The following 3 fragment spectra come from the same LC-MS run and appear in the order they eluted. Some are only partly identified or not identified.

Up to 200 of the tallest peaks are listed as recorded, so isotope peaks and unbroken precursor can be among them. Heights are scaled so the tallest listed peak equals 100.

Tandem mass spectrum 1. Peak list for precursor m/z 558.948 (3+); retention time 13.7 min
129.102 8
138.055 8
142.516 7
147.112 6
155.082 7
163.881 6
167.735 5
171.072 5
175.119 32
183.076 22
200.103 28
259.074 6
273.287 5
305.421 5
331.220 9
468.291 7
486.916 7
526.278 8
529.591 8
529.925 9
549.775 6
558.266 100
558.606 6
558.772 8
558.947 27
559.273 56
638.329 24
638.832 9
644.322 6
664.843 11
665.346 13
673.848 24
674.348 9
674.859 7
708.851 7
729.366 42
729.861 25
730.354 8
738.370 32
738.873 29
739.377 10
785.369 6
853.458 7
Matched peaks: nothing assigned
Plausible peptides: unassigned

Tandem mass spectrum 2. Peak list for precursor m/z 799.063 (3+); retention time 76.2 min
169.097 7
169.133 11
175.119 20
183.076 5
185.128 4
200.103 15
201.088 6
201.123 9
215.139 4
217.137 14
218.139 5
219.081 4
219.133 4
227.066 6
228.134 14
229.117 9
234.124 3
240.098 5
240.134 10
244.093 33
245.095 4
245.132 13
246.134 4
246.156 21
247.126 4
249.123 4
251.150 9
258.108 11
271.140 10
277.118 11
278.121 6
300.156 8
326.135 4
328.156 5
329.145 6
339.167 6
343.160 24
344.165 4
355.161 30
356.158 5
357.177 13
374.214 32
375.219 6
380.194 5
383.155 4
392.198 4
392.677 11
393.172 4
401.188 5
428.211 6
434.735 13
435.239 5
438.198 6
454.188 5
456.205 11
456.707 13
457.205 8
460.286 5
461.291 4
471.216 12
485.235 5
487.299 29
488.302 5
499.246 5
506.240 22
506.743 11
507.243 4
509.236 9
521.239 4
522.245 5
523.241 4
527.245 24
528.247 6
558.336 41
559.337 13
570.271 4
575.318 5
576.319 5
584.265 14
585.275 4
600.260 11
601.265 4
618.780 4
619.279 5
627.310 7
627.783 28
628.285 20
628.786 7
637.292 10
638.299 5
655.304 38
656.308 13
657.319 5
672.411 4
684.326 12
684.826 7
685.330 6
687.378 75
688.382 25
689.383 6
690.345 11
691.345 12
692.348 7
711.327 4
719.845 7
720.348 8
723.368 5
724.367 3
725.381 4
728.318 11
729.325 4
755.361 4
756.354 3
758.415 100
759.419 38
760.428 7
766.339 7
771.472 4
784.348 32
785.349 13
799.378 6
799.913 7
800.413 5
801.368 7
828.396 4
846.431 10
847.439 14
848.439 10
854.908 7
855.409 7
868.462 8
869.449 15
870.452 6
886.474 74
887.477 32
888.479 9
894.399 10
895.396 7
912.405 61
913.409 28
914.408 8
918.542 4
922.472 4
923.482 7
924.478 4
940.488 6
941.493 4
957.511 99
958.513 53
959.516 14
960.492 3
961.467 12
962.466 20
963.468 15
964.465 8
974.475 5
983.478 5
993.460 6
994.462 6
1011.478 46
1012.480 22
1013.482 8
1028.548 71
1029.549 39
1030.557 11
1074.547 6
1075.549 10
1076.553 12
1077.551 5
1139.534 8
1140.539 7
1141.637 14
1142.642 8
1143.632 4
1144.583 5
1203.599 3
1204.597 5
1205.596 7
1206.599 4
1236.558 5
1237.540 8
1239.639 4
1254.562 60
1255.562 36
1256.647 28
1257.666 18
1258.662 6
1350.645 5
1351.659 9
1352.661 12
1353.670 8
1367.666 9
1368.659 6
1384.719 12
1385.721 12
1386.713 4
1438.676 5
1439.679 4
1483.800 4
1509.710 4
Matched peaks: nothing assigned
Plausible peptides: unidentified

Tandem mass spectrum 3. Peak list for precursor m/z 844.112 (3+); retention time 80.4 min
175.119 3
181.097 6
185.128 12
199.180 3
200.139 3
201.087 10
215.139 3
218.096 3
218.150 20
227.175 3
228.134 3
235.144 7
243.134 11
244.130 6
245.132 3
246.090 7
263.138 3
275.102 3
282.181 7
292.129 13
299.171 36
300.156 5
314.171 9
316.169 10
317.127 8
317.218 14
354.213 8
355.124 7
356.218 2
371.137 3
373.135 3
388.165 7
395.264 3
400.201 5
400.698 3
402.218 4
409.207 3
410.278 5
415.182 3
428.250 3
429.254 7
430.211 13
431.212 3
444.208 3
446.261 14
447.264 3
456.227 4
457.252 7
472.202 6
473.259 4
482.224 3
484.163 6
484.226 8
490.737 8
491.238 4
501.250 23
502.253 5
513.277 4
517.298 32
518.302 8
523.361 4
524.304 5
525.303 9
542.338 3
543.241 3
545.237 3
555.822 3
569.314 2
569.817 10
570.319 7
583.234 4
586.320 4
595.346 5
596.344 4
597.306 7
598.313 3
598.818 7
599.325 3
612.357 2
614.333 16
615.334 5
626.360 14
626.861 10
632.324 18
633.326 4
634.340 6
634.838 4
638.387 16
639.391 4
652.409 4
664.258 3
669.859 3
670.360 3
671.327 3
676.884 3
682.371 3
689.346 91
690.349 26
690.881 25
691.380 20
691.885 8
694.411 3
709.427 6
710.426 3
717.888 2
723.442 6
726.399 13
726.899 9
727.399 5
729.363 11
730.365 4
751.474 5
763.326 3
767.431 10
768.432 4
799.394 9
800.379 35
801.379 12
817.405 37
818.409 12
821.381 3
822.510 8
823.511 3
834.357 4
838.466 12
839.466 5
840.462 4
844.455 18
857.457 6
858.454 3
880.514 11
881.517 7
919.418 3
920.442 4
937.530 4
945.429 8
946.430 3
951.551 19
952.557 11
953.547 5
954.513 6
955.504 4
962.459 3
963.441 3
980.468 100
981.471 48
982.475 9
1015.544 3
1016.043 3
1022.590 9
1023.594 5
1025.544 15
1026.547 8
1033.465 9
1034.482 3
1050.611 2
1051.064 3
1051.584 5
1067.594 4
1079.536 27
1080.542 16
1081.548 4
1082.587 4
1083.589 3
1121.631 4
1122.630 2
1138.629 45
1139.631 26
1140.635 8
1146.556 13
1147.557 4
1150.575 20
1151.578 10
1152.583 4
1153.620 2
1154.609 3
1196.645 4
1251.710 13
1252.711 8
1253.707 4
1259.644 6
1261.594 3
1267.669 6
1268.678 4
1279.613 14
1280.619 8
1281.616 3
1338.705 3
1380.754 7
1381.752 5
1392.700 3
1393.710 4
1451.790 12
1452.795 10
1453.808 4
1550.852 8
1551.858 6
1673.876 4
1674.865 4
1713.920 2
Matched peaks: nothing assigned
Plausible peptides: no reliable match
A peptide near this m/z would explain some peaks: IMALIINGEFEPGQR, charge 2, m/z 844.44; its peaks: y1 175.119, b2 245.132, b3 316.169, b4 429.254, y4 457.252, b5 542.338, y9 1033.465, y10 1146.556, y11 1259.644

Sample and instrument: This one is from Paracoccus denitrificans SD1. Recorded for this sample: material: cells. Digestion was done with trypsin. MS instrument: Orbitrap Exploris 480 | fragmentation: HCD.